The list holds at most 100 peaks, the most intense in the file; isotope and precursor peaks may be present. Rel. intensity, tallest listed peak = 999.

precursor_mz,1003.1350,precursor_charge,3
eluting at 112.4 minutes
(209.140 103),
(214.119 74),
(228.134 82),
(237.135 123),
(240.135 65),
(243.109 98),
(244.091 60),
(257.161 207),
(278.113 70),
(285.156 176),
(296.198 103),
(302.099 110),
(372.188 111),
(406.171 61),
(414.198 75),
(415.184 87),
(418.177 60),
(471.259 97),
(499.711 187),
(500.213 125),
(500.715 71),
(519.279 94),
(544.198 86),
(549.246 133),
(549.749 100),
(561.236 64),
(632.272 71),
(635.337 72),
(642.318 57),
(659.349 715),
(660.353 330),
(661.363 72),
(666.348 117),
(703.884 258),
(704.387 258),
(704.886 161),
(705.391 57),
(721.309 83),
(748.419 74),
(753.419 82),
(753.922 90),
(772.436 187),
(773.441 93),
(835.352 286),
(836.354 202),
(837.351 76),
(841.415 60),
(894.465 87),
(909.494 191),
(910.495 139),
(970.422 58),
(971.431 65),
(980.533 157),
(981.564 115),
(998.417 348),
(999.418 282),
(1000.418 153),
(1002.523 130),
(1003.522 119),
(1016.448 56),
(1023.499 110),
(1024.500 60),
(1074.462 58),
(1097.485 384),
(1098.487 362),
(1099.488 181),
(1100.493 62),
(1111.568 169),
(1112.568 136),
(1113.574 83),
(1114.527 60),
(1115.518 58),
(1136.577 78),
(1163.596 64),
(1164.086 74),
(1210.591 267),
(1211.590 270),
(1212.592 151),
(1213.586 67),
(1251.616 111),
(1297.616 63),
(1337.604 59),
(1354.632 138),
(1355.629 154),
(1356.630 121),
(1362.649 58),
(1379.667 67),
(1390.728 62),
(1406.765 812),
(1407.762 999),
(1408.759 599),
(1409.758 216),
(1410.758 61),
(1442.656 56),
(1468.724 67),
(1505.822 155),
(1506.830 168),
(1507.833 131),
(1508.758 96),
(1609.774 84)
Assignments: y5 = 519.279; y6 = 666.348; y8 = 894.465; y9 = 1023.499; y10 = 1136.577; y11 = 1251.616; y12 = 1379.667; y14 = 1609.774; y24(2+) = 1297.616; b2 = 285.156; b3 = 414.198; b4 = 561.236; b5 = 632.272; b10 = 1074.462; y12-NH3 = 1362.649; b4-NH3 = 544.198; a2 = 257.161; y9 13C = 1024.500
Ranking:
- [Carbamidomethyl]-NIEM[Oxidation]ASGPNSPVQTEQDIEDIFGDSLK (confidence 0.35)
Precursor neutral mass: 3006.383 Da

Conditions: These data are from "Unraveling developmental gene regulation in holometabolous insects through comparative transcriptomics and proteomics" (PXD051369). Origin (species): Bombyx mori. The sample: material: whole animal; time: egg, freshly laid (white); stage: egg. Digestion was done with trypsin. The instrument in this experiment was Orbitrap Exploris 480; ions were fragmented by HCD.